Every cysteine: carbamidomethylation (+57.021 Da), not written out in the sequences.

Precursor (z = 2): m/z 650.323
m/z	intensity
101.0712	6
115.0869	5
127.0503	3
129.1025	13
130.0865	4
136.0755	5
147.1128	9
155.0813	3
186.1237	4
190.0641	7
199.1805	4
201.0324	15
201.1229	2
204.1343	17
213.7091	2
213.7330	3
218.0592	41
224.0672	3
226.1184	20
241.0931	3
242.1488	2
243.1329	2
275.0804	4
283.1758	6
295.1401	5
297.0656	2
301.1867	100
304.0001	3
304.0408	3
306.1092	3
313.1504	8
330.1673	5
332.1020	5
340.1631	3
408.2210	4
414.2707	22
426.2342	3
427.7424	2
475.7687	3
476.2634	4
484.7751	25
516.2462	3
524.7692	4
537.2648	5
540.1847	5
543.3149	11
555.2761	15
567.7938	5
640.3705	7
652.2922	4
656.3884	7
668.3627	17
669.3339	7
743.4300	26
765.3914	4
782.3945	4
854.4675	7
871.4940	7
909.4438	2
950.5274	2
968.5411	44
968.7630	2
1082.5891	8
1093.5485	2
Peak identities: 301.1867 y3+; 968.5411 y9+; 218.0592 b2+; 743.4300 y7+; 484.7751 y9++; 414.2707 y4+; 226.1184 int. PQ; 668.3627 int. PQSLEL; 204.1343 y2+; 555.2761 int. PQSLE; 129.1025 y1-H2O+; 543.3149 y5+; 147.1128 y1+; 313.1504 int. PQS; 1082.5891 y10+; 871.4940 y8+; 190.0641 a2+; 854.4675 y8-NH3+; 101.0712 Imm-Q; 283.1758 y3-H2O+; 330.1673 int. SLE; 295.1401 int. PQS-H2O; 540.1847 b5-NH3+; 332.1020 b3+; 476.2634 y9-NH3++; 186.1237 y2-H2O+; 275.0804 int. CN; 130.0865 y1-NH3+; 340.1631 int. NPQ; 426.2342 int. PQSL; 155.0813 int. PG; 475.7687 y9-H2O++; 201.1229 int. SL; 950.5274 y9-H2O+; 243.1329 int. LE
Proposed sequence: GCNPQSLELPGK - 99%
Modified residues: only the fixed ones
Chemical formula: C54H90N16O19S
Explained intensity: 80%
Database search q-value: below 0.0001
Protein match: L-serine dehydratase (HCBAA847_0685, A0AAI8MLT2)
Location: 224-235
Protein's organism: Helicobacter cinaedi
Order not shown by the fragments: G1-C2, S6-L7

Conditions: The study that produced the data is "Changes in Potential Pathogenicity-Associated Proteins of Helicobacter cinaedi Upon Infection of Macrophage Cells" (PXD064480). The sample under study is from Helicobacter cinaedi CCUG 18818 = ATCC BAA-847. Sample details: strain: ATCC BAA-847. Digestion of the proteins employed trypsin. The instrument in this experiment was Q Exactive HF.